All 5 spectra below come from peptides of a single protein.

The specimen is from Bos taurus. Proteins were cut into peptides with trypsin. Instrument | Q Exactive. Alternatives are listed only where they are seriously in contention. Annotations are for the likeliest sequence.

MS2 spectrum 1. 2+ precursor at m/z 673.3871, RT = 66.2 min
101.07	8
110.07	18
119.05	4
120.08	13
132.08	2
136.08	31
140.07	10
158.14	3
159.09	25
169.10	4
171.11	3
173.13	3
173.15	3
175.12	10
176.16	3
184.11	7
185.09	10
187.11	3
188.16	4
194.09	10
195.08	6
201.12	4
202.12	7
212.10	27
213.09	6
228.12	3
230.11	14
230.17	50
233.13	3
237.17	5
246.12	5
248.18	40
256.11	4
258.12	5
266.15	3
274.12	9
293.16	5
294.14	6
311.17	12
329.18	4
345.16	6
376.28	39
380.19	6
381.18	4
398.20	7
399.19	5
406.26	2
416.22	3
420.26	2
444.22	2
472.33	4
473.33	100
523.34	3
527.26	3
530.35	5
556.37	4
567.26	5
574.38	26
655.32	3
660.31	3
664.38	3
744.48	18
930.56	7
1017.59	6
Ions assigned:
- y1 +K[+229.1629], 376.28
- y2 +P, 473.33
- y3 +T, 574.38
- y5 +AV, 744.48
- y6 +W, 930.56
- y7 +S, 1017.59
- b2 +QT, 230.11
- b3 +V, 329.18
- b4 +S, 416.22
- y3-H2O, 556.37
- b2-H2O, 212.10
- b2-NH3, 213.09
- b3-H2O, 311.17
- b4-H2O, 398.20
- b4-NH3, 399.19
- b6-H2O, 655.32
- a1, 101.07
- a2, 202.12
- parent-H2O++, 664.38
- internal-VS-H2O, 169.10
- internal-AV, 171.11
- internal-TV-CO, 173.13
- internal-VS, 187.11
- internal-TV, 201.12
- internal-SW-CO, 246.12
- internal-SW-H2O, 256.11
- internal-WA, 258.12
- internal-SW, 274.12
- internal-SWA, 345.16
- internal-VSWA, 444.22
- immonium W, 159.09
- cleaved tag, 230.17
Rank 1: QTVSWAVTPK[+229.1629]
Confidence in the match: 99%

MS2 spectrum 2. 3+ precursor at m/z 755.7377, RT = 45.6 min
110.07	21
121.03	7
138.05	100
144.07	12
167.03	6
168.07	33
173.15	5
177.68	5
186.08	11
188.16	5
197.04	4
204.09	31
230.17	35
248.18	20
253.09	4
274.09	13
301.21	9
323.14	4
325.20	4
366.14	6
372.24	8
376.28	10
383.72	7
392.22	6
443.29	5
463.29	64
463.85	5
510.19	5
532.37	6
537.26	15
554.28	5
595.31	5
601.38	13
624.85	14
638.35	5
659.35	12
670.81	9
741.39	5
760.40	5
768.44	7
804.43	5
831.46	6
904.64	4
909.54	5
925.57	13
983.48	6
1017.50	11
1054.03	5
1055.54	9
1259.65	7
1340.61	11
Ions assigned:
- y1 +K[+229.1629], 376.28
- y4 +PGA, 601.38
- y7 +PAR, 925.57
- y7++, 463.29
- y10++ +AHD, 624.85
- b1 +[+229.1629]-A, 301.21
- b2 +A, 372.24
- b3 +A, 443.29
- b5 +TD, 659.35
- b6 +T, 760.40
- b9 +AAD, 1017.50
- b12 +AHD, 1340.61
- b12++, 670.81
- immonium H, 110.07
- cleaved tag, 230.17
Rank 1: [+229.1629]-AAATDTAADAHDPARPGAK[+229.1629]
Confidence in the match: 99%

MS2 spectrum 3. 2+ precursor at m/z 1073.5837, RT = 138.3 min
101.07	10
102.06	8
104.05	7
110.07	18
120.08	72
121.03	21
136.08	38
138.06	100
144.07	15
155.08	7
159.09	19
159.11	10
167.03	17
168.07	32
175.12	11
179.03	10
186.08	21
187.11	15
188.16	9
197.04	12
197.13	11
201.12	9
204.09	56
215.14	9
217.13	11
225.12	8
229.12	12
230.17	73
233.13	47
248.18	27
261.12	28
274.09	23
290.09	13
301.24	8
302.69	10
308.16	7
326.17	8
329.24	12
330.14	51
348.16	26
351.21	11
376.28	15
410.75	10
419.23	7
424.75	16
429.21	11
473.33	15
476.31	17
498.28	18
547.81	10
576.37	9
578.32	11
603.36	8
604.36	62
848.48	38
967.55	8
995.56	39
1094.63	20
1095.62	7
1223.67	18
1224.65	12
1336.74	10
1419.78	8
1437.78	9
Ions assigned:
- y5, 578.32
- b1 +[+229.1629]-V, 329.24
- b2 +F, 476.31
- b3 +Q, 604.36
- b5 +PF, 848.48
- b6 +F, 995.56
- b7 +V, 1094.63
- b8 +E, 1223.67
- b9 +L, 1336.74
- b10 +T, 1437.78
- b10-H2O, 1419.78
- a1, 301.24
- a3, 576.37
- internal-PYS-H2O, 330.14
- internal-PYS, 348.16
- immonium Q, 101.07
- immonium E, 102.06
- immonium M, 104.05
- immonium F, 120.08
- immonium Y, 136.08
- cleaved tag, 230.17
Rank 1: [+229.1629]-VFQPFFVELTMPYSVI
Confidence in the match: 99%

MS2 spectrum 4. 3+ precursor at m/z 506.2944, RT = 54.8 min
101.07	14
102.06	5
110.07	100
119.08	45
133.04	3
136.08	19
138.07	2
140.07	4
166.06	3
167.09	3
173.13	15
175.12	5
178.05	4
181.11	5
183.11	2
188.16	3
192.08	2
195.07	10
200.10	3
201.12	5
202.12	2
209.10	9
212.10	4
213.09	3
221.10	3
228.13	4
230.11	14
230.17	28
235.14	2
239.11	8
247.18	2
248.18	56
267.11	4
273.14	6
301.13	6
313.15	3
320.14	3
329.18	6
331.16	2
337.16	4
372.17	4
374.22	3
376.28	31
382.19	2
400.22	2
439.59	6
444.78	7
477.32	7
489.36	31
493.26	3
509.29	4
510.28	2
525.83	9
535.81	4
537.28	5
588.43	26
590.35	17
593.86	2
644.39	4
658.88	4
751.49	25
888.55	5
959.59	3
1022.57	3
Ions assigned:
- y1 +K[+229.1629], 376.28
- y2 +L, 489.36
- y3 +V, 588.43
- y4 +Y, 751.49
- y5 +H, 888.55
- y5++, 444.78
- y6 +A, 959.59
- y8++ +VQ, 593.86
- y9++ +T, 644.39
- b2 +TQ, 230.11
- b3 +T, 331.16
- y7-NH3++, 535.81
- b2-H2O, 212.10
- b2-NH3, 213.09
- b3-H2O, 313.15
- a2, 202.12
- internal-TV-CO, 173.13
- internal-AH-CO, 181.11
- internal-TV-H2O, 183.11
- internal-QA, 200.10
- internal-TV, 201.12
- internal-AH, 209.10
- internal-VQ, 228.13
- internal-HY-CO, 273.14
- internal-HY, 301.13
- internal-QTV, 329.18
- internal-QAH, 337.16
- internal-AHY, 372.17
- internal-TVQA, 400.22
- immonium Q, 101.07
- immonium H, 110.07
- immonium Y, 136.08
- cleaved tag, 230.17
Rank 1: TQTVQAHYVLK[+229.1629]
Confidence in the match: 99%

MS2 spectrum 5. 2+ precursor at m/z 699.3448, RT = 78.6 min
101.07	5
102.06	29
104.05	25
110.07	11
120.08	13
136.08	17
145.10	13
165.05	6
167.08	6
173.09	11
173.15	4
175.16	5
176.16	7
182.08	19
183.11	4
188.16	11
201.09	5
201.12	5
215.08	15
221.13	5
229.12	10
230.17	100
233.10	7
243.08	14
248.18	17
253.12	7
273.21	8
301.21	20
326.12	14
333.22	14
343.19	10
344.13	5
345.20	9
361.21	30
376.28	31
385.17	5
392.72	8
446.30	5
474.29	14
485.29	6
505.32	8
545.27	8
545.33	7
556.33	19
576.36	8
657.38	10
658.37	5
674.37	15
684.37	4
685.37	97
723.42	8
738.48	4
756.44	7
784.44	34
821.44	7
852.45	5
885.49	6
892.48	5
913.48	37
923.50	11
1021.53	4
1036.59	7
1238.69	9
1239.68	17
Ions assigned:
- y1 +Y, 182.08
- y2 +A, 253.12
- b1 +[+229.1629]-A, 301.21
- b3 +PS, 485.29
- b4 +A, 556.33
- b5 +E, 685.37
- b6 +V, 784.44
- b7 +E, 913.48
- a1, 273.21
- a5, 657.38
- a6, 756.44
- a7, 885.49
- internal-PSAE, 385.17
- immonium E, 102.06
- immonium M, 104.05
- immonium Y, 136.08
- cleaved tag, 230.17
Rank 1: [+229.1629]-APSAEVEMTAY
Confidence in the match: 99%

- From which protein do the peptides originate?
  Alpha-2-macroglobulin (A2M, Q7SIH1).